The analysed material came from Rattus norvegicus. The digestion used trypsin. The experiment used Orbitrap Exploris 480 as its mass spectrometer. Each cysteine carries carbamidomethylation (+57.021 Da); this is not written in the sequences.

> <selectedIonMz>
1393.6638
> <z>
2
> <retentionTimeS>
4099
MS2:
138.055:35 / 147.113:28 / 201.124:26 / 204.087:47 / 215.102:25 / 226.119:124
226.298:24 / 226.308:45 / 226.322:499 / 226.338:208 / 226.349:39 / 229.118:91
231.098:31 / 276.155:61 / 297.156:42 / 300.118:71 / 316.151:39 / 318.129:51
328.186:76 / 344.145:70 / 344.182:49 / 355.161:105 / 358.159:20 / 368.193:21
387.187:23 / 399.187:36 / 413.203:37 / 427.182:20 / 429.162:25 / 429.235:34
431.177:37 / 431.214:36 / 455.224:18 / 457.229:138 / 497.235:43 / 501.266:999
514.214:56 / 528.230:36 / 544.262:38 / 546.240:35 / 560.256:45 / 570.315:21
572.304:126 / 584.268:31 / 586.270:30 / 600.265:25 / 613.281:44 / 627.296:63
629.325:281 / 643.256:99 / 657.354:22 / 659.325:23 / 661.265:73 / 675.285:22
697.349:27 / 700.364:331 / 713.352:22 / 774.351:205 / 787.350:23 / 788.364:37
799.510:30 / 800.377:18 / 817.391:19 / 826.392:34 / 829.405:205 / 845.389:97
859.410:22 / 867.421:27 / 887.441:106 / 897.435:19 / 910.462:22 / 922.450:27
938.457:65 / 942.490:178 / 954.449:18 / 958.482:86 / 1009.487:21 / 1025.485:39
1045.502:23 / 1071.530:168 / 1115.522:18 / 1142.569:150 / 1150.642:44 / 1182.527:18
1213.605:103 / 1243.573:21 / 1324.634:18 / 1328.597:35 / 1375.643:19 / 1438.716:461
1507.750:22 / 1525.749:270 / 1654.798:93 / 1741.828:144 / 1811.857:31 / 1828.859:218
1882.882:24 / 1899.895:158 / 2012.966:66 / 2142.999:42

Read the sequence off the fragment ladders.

Since the precursor at m/z 1393.6638 has charge 2+, its neutral mass is 2785.313 Da.

The y-ion series, read from the C-terminus, with a start of 19.018 (water plus a proton):
y1 147.113: +128.095 = K
y2 276.155: +129.042 = E
y4 501.266: +225.111 = a gap that may be P + Q (this step gives no order)
y5 572.304: +71.038 = A
y6 629.325: +57.021 = G
y7 700.364: +71.039 = A
y8 829.405: +129.041 = E
y9 942.490: +113.085 = L/I
y10 1071.530: +129.040 = E
y11 1142.569: +71.039 = A
y12 1213.605: +71.036 = A
y14 1438.716: +225.111 = a gap that may be P + Q (this step gives no order)
y15 1525.749: +87.033 = S
y16 1654.798: +129.049 = E
y17 1741.828: +87.030 = S
y18 1828.859: +87.031 = S
y19 1899.895: +71.036 = A
y20 2012.966: +113.071 = L/I
Subtract the last y ion from the whole peptide (MH+): 773.35 = unidentified residues

b series | from N-terminus | start H+ (1.007):
b2 229.118: +228.111 = a gap that may be D + L/I, or E + V, or M + P (this step gives no order)
b3 328.186: +99.068 = V
b4 457.229: +129.043 = E
b5 544.262: +87.033 = S
b7 774.351: +230.089 = a gap that may be E + T, or M + V (this step gives no order)
b8 887.441: +113.090 = L/I
b9 958.482: +71.041 = A
b10 1045.502: +87.020 = S

Result: (228.111 Da)VES(230.089 Da)LASSES(225.111 Da)AAELEAGA(225.111 Da)EK, incomplete where a mass is shown. L is written for L/I.

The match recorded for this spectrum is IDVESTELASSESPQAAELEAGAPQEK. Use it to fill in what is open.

228.111 Da is ID, whose residues add up to 228.111.
230.089 Da is TE, whose residues add up to 230.090.
225.111 Da is PQ, whose residues add up to 225.111.
225.111 Da is PQ, whose residues add up to 225.111.
Whole peptide: calculated 2785.314 Da, measured 2785.313.

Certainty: 99%
Assigned peaks:
147.11  y(1)
201.12  a(2)
215.10  int DV
226.12  int PQ
229.12  b(2)
231.10  int TE
276.16  y(2)
297.16  int PQA
300.12  int EST-H2O
316.15  int VES
318.13  int EST
328.19  b(3)
344.15  int DVE
344.18  int TEL
355.16  int PQE
368.19  int PQAA
387.19  y(3)-NH3
429.24  a(4)
431.18  int DVES
431.21  int STEL
457.23  b(4)
497.24  int PQAAE
501.27  y(4)
544.26  b(5)
572.30  y(5)
627.30  b(6)-H2O
629.33  y(6)
700.36  y(7)
774.35  b(7)
829.41  y(8)
887.44  b(8)
942.49  y(9)
958.48  b(9)
1045.50  b(10)
1071.53  y(10)
1142.57  y(11)
1213.61  y(12)
1243.57  b(12)-H2O
1324.63  y(13)-NH3
1438.72  y(14)
1507.75  y(15)-H2O
1525.75  y(15)
1654.80  y(16)
1741.83  y(17)
1828.86  y(18)
1882.88  y(19)-NH3
1899.90  y(19)
2012.97  y(20)